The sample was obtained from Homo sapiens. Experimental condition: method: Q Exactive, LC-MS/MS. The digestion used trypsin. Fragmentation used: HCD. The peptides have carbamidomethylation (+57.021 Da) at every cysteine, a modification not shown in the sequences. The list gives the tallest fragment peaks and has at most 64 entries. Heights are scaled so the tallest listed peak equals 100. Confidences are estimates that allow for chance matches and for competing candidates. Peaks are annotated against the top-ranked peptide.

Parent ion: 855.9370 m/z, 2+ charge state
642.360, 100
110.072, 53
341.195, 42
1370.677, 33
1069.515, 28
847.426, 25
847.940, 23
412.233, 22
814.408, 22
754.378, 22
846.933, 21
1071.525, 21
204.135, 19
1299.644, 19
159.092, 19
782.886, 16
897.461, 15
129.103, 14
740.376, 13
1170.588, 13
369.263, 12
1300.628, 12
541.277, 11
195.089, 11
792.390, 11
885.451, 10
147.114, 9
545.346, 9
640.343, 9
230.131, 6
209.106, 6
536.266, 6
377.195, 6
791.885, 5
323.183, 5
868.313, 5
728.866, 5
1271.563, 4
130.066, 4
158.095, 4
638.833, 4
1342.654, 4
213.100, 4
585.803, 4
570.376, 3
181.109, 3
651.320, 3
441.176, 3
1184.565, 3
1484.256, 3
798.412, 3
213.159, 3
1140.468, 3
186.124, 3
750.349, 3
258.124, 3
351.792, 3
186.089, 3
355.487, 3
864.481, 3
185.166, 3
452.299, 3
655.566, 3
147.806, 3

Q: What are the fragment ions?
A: 110.072 immonium H; 129.103 y1-H2O+; 147.114 y1+; 159.092 immonium W; 181.109 int AH-CO; 185.166 a2+; 186.124 y2-H2O+; 195.089 int HG; 204.135 y2+; 209.106 int AH; 213.159 b2+; 230.131 int AW-CO; 258.124 int AW; 323.183 y3-H2O+; 341.195 y3+; 369.263 b3+; 412.233 y4+; 536.266 b10++; 541.277 y5+; 585.803 b11++; 640.343 y6+; 642.360 b6+; 754.378 b14++; 782.886 b15++; 814.408 b8+; 846.933 parent-H2O++; 847.426 parent-NH3++; 885.451 b9+; 897.461 y8+; 1069.515 y10+; 1071.525 b10+; 1170.588 b11+; 1271.563 y12+; 1299.644 b12+; 1370.677 b13+

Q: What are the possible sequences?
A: IVRASN[Deamidated]GDAWVEAHGK (99%)

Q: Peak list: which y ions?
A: y1, y2, y3, y4, y5, y6, y8, y10 and y12.

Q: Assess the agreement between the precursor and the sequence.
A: Calc. m/z 855.9315, error +6.4 ppm.